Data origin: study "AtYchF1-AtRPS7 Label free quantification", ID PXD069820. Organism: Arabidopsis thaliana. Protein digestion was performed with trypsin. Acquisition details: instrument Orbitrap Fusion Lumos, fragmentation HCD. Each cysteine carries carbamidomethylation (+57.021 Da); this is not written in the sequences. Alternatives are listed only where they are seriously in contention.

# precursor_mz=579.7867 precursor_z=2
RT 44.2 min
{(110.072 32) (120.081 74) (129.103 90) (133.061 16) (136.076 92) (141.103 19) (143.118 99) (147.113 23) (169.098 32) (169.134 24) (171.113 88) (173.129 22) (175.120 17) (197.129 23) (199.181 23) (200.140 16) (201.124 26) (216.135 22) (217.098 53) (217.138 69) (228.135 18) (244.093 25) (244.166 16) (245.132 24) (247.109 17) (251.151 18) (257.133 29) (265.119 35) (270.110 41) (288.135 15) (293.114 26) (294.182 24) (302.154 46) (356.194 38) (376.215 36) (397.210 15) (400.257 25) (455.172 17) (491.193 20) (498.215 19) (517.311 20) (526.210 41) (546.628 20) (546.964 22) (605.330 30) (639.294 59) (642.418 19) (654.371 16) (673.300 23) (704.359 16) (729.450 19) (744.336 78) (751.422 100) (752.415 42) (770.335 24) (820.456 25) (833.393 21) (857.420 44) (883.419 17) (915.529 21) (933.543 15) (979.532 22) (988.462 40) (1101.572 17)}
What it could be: {"AVMLADMAHIS": "99%"}
Mods: none
Explained intensity: 25%
Cleavage: one end was not made by the enzyme
Order not fixed by the main ion series: A1-V2, D6-A8, H9-S11
Interpreted peaks: 110.072 is imm H; 143.118 is a2; 171.113 is b2; 201.124 is y2-18; 302.154 is b3; 356.194 is y3; 455.172 is int DMAH; 673.300 is y6; 744.336 is y7; 857.420 is y8; 988.462 is y9